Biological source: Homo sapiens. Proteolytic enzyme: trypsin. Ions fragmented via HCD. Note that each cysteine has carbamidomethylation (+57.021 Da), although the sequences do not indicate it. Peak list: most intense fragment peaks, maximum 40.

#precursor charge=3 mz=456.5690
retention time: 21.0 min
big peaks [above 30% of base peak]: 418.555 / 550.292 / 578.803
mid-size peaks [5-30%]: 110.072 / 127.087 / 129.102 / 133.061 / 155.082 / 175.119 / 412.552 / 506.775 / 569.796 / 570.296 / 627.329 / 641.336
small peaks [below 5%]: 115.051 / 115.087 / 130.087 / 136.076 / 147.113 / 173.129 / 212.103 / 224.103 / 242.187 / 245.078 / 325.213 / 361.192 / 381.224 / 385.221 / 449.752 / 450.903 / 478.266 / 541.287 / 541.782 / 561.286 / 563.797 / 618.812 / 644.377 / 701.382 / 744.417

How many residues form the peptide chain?
14 residues long.

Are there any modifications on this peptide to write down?
None to report.

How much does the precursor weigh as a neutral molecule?
That works out to 1366.685 Da: (m/z − 1.00728) × 3.

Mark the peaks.
y1 +R = 175.119 | y6^2+ = 381.224 | y7^2+ +H = 449.752 | y8^2+ +G = 478.266 | y9^2+ +G = 506.775 | y10^2+ +S = 550.292 | y11^2+ +G = 578.803 | y12^2+ +P = 627.329 | y12^3+ = 418.555 | b2 +GG = 115.051 | b3 +P = 212.103 | y6-17 = 744.417 | y10-18^2+ = 541.287 | y10-17^2+ = 541.782 | y11-18^2+ = 569.796 | y11-17^2+ = 570.296 | y12-17^2+ = 618.812 | int GP-28 = 127.087 | int GP = 155.082 | imm(H) = 110.072 | imm(Y) = 136.076

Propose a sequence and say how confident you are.
GGPGSGGHGPLRYR
Confidence: 99%
Competing matches: nothing close